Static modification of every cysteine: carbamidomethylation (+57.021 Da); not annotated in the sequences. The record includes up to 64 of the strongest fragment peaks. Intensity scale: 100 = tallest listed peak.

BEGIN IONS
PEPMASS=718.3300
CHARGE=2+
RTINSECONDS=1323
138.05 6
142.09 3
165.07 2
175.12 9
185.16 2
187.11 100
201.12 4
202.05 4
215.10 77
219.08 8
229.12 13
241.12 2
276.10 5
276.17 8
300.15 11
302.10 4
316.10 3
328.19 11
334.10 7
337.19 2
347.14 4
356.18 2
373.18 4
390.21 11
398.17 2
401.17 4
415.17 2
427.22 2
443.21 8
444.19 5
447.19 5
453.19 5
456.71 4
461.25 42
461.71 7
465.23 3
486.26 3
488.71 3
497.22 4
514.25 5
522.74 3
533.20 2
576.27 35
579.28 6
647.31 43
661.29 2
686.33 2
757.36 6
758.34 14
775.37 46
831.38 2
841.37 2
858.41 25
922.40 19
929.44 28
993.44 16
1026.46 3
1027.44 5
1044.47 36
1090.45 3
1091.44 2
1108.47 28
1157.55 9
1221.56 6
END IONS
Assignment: DVLDAM(ox)QADANTR
Conf.: high
Theoretical neutral mass: 1434.6409 Da
Error: +3.2 ppm
Explained intensity: 90%
Bonds covered: 11 of 12
Residues whose order the peaks leave open: D1-V2
Peak identities: 175.12 = y1 | 187.11 = a2 | 201.12 = internal LD-28 | 215.10 = b2 | 219.08 = internal AM(ox) | 229.12 = internal LD | 276.10 = internal M(ox)Q | 276.17 = y2 | 300.15 = internal LDA | 328.19 = b3 | 334.10 = internal DAM(ox) | 347.14 = internal AM(ox)Q | 373.18 = y3-17 | 390.21 = y3 | 443.21 = b4 | 447.19 = internal LDAM(ox) | 453.19 = y8-17^2 | 461.25 = y4 | 461.71 = y8^2 | 465.23 = y9-64^2 | 486.26 = a5 | 488.71 = y9-17^2 | 497.22 = y9^2 | 514.25 = b5 | 576.27 = y5 | 647.31 = y6 | 661.29 = b6 | 686.33 = prec-64^2 | 757.36 = y7-18 | 758.34 = y7-17 | 775.37 = y7 | 858.41 = y8-64 | 922.40 = y8 | 929.44 = y9-64 | 993.44 = y9 | 1044.47 = y10-64 | 1090.45 = y10-18 | 1091.44 = y10-17 | 1108.47 = y10 | 1157.55 = y11-64 | 1221.56 = y11

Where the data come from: Digestion was done with trypsin. Fragmentation was carried out by HCD, with Q Exactive as the instrument.